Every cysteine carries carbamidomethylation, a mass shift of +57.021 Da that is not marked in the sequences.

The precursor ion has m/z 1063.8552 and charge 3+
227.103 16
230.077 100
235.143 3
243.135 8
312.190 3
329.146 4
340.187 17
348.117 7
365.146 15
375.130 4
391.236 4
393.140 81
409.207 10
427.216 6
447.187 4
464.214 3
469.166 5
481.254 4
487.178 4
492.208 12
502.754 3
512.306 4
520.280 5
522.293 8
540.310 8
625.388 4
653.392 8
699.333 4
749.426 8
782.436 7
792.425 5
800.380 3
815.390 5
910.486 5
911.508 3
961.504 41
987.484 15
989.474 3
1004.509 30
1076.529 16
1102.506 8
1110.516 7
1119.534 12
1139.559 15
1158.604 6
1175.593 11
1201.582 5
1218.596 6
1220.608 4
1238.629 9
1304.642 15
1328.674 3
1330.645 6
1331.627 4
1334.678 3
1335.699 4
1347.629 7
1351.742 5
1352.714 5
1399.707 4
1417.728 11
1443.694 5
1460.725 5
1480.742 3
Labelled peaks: none
Proposed peptide: no reliable match
Neutral mass: 3188.544 Da

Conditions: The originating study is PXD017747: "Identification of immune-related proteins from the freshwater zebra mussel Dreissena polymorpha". Source organism: Dreissena polymorpha. Protein cleavage by trypsin. Spectra were acquired on Q Exactive HF.